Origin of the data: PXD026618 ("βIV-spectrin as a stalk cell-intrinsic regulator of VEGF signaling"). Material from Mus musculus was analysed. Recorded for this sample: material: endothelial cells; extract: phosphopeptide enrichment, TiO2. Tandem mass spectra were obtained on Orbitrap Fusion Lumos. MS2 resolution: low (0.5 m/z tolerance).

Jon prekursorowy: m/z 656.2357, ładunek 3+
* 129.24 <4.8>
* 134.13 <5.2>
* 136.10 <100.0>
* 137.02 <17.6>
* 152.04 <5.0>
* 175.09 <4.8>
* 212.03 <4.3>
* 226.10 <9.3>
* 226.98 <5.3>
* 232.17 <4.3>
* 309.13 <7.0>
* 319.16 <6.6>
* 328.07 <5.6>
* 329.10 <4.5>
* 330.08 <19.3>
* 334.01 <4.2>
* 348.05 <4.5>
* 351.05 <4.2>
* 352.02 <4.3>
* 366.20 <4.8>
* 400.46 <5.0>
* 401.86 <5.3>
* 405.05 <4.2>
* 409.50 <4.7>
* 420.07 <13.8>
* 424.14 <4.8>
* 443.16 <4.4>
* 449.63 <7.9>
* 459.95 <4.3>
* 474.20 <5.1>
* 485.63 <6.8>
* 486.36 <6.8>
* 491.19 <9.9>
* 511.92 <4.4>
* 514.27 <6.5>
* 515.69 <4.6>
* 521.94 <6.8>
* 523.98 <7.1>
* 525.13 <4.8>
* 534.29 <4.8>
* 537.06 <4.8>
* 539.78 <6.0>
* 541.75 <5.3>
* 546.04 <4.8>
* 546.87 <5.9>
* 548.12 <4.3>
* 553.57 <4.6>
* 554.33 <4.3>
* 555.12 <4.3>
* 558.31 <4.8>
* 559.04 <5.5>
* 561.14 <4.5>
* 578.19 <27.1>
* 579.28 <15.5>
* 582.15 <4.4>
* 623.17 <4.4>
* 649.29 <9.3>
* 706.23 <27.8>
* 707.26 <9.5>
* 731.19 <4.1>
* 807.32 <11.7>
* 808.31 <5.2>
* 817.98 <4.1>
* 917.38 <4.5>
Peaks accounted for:
y1+	175.09
b2-H3PO4+	226.10
y2+	232.17
y3+	319.16
y4+	420.07
b7-H3PO4++	424.14
y5-NH3+	474.20
y5+	491.19
y6+	578.19
b10-H3PO4++	582.15
y7+	649.29
y8+	706.23
y8+ M+1	707.26
y9+	807.32
y9+ M+1	808.31
Assignment: S[+79.9663]RTGS[+79.9663]ES[+79.9663]SQTGASATSGR
Probability correct: 20%
Other contenders: S[+79.9663]RT[+79.9663]GS[+79.9663]ESSQTGASATSGR, 15%; S[+79.9663]RT[+79.9663]GSES[+79.9663]SQTGASATSGR, 10%; SRT[+79.9663]GS[+79.9663]ES[+79.9663]SQTGASATSGR, 10%; something else, 45%
Localization is not certain.